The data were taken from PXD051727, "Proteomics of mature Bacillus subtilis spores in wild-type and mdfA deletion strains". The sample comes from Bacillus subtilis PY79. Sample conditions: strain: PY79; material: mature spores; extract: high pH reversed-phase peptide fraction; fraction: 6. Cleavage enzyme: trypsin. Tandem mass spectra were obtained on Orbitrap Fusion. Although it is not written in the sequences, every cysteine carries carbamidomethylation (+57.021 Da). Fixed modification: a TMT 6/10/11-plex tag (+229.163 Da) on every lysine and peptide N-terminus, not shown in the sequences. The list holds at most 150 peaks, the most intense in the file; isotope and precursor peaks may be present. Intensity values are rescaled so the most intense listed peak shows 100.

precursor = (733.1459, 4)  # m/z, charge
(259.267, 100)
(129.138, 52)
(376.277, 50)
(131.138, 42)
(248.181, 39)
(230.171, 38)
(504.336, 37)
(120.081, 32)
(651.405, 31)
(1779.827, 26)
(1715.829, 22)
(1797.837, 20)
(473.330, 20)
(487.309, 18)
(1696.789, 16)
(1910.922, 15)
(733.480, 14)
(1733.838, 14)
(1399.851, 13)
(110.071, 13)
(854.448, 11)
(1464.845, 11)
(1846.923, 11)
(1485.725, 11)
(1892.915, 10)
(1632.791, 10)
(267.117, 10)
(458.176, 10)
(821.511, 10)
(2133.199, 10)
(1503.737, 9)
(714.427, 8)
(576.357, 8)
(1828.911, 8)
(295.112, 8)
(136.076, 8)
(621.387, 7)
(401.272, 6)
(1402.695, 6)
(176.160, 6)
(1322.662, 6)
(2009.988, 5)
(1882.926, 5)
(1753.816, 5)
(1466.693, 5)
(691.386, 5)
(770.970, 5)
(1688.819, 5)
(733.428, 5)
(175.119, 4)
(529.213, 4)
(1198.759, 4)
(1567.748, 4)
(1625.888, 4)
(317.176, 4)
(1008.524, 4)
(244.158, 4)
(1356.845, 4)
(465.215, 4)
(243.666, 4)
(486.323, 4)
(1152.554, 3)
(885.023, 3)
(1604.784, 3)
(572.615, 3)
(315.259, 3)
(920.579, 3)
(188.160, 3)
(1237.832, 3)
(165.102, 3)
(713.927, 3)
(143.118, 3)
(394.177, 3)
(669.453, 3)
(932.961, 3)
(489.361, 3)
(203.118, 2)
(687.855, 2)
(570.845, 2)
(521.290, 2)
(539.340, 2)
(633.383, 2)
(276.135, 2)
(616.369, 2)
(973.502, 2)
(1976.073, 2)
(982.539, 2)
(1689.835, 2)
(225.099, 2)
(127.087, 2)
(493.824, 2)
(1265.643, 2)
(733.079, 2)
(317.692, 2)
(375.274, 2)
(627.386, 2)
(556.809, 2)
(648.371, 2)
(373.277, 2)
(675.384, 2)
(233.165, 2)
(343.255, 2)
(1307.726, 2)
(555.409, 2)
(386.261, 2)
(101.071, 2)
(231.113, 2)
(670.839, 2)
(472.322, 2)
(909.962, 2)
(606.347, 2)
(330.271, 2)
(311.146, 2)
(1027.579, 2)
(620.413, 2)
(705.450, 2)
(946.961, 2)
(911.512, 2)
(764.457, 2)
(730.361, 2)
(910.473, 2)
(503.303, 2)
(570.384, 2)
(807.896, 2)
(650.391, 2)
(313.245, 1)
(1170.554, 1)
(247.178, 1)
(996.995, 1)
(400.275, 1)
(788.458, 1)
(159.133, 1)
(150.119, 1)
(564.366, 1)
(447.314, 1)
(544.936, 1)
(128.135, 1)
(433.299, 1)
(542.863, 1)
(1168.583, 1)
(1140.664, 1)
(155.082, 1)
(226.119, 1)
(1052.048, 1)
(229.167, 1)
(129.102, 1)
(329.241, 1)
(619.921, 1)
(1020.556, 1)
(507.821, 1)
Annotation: y1 (376.28), y2 (504.34), y3 (651.41), y5 (821.51), y6 (920.58), b10 (1466.69), b11 (1567.75), b12 (1696.79), b13 (1797.84), b14 (1910.92), b15 (2009.99), y2-H2O (486.32), y2-NH3 (487.31), y2-NH3++ (244.16), y3-NH3++ (317.69), b9-CH4SO (1265.64), b10-CH4SO (1402.70), b12-CH4SO (1632.79), b13-CH4SO (1733.84), b13-H2O (1779.83), b14-CH4SO (1846.92), b14-H2O (1892.92), b14-H2O++ (946.96), a14 (1882.93), Q immonium (101.07), H immonium (110.07), F immonium (120.08), Y immonium (136.08), intact tag (230.17), reporter ion (128.14), reporter ion (129.14), reporter ion (131.14)
Shortlist:
1. M(+15.99)FYAVQQSEHTETLVVGLFQK, 99%
Theoretical neutral mass: 2928.5461 Da; Bonds covered: 10 of 20; Organism: Bacillus subtilis; Neutral mass: 2928.554 Da; Stretches of unproven order: M1-H10, G17-L18